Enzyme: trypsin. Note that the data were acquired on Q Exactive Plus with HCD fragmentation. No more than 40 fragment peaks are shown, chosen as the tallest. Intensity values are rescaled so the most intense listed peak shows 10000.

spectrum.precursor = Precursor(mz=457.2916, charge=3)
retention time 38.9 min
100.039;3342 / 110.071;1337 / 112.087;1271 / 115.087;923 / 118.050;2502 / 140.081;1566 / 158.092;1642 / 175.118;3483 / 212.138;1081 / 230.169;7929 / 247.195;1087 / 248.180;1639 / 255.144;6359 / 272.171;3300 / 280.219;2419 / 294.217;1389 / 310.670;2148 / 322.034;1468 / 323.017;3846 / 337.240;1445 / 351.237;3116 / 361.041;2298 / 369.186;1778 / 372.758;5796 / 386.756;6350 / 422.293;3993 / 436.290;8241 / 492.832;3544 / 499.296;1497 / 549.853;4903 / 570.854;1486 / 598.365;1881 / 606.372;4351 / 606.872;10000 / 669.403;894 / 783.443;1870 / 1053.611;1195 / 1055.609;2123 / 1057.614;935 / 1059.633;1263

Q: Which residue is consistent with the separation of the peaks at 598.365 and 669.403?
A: Taking the difference yields 71.038, in agreement with alanine (A), residue mass 71.037.

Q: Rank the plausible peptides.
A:
* [+229.1629]-K[+229.1629]NAVINPR (confident)

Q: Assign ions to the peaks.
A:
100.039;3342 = ? / 110.071;1337 = ? / 112.087;1271 = imm(R-NH3) / 115.087;923 = ? / 118.050;2502 = ? / 140.081;1566 = ? / 158.092;1642 = y1-NH3 / 175.118;3483 = y1 / 212.138;1081 = ? / 230.169;7929 = tag ion / 247.195;1087 = ? / 248.180;1639 = ? / 255.144;6359 = y2-NH3 / 272.171;3300 = y2 / 280.219;2419 = ? / 294.217;1389 = b1^2+ / 310.670;2148 = ? / 322.034;1468 = ? / 323.017;3846 = ? / 337.240;1445 = ? / 351.237;3116 = b2^2+ / 361.041;2298 = ? / 369.186;1778 = y3-NH3 / 372.758;5796 = ? / 386.756;6350 = b3^2+ / 422.293;3993 = ? / 436.290;8241 = b4^2+ / 492.832;3544 = b5^2+ / 499.296;1497 = y4 / 549.853;4903 = b6^2+ / 570.854;1486 = ? / 598.365;1881 = y5 / 606.372;4351 = ? / 606.872;10000 = ? / 669.403;894 = y6 / 783.443;1870 = y7 / 1053.611;1195 = ? / 1055.609;2123 = ? / 1057.614;935 = ? / 1059.633;1263 = ?